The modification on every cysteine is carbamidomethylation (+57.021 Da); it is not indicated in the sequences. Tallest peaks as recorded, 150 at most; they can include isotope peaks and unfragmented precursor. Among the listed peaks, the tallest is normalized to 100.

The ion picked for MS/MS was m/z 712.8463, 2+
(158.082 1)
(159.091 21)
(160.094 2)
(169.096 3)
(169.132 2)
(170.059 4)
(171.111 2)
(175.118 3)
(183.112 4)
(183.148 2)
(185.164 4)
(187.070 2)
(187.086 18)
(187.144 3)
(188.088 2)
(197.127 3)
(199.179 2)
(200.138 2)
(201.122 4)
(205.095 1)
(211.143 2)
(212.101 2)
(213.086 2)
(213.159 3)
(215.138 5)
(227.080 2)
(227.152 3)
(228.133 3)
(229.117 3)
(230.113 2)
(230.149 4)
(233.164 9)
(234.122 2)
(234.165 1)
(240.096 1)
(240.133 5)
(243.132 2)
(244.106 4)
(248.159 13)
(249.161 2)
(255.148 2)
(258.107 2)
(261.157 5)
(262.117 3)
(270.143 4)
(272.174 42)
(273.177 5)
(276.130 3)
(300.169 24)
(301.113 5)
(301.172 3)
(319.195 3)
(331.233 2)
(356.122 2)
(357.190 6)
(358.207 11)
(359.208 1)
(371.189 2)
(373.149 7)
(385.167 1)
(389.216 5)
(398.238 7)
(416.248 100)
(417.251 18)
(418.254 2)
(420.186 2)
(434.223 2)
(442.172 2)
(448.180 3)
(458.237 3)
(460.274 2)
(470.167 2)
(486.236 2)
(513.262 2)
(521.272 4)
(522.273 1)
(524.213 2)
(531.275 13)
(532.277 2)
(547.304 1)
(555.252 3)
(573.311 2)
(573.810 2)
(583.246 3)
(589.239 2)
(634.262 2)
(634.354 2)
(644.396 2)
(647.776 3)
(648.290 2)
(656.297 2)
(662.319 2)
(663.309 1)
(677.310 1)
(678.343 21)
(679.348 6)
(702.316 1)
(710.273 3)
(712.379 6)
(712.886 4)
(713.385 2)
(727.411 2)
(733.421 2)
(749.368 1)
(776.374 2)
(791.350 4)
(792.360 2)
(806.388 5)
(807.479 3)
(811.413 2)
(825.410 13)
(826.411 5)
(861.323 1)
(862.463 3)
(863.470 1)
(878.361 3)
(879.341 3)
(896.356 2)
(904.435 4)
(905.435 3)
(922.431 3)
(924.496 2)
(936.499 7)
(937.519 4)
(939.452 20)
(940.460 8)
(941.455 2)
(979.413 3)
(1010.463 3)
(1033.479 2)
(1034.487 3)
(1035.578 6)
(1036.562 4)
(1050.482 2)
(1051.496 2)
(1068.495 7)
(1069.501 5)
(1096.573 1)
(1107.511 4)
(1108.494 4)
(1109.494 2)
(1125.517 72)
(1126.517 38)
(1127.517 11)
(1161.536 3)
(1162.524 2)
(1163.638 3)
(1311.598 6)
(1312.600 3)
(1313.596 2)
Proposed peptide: LWGENFFDPATK
How sure: near certain
Mass error: +0.6 ppm
Cleavages seen: 10 of 11
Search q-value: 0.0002
Precursor neutral mass: 1423.678 Da
Stretches of unproven order: T11-K12
Interpreted peaks: y2 = 248.159 | y3 = 319.195 | y4 = 416.248 | y5 = 531.275 | y6 = 678.343 | y7 = 825.410 | y8 = 939.452 | y9 = 1068.495 | y10 = 1125.517 | y11 = 1311.598 | y11++ = 656.297 | b2 = 300.169 | b3 = 357.190 | b4 = 486.236 | y2-H2O = 230.149 | y4-H2O = 398.238 | y5-H2O = 513.262 | y8-NH3 = 922.431 | y9-H2O = 1050.482 | y10-H2O = 1107.511 | y10-NH3 = 1108.494 | b5-NH3 = 583.246 | a2 = 272.174 | a4 = 458.237 | int(PA) = 169.096 | int(GE) = 187.070 | int(DP) = 213.086 | int(NF-CO) = 234.122 | int(WG) = 244.106 | int(NF) = 262.117 | int(PAT) = 270.143 | int(GEN) = 301.113 | int(WGE) = 373.149 | int(DPAT) = 385.167 | int(GENF) = 448.180 | int(NFFD) = 524.213 | immonium W = 159.091 | immonium W isotope = 160.094 | y2 isotope = 249.161 | a2 isotope = 273.177 | b2 isotope = 301.172 | y4 isotope = 417.251 | y4 2nd isotope = 418.254 | y5 isotope = 532.277 | y6 isotope = 679.348 | y7 isotope = 826.411 | y8 isotope = 940.460 | y8 2nd isotope = 941.455 | y9 isotope = 1069.501 | y10-NH3 isotope = 1109.494 | y10 isotope = 1126.517 | y10 2nd isotope = 1127.517 | y11 isotope = 1312.600 | y11 2nd isotope = 1313.596
Apparently also in the isolation window: KEFEQEIEQLEVLYPNK/3 at m/z 712.70, with y2 = 261.157 | y3 = 358.207 | y4 = 521.272 | y5 = 634.354 | y6 = 733.421 | b6 = 791.350 | y7 = 862.463 | b7 = 904.435 | b8 = 1033.479 | b9 = 1161.536

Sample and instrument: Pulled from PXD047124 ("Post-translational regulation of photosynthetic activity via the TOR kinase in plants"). The sample originates from Nicotiana benthamiana. The study asks how TOR kinase regulates the chloroplast ppGpp synthase RSH3. Proteomic runs in Nicotiana benthamiana leaves test proximity labelling of proteins by TurboID-LST8 against a TurboID-YFP control (with or without co-expressed RSH3-GFP, 30 min or 2 h biotin). They also map phosphosites on immunoprecipitated RSH3 N-terminal region-GFP after TOR inhibition with AZD-8055 or a mock control. Cleavage enzyme: trypsin. MS/MS on Q Exactive, fragmentation by HCD.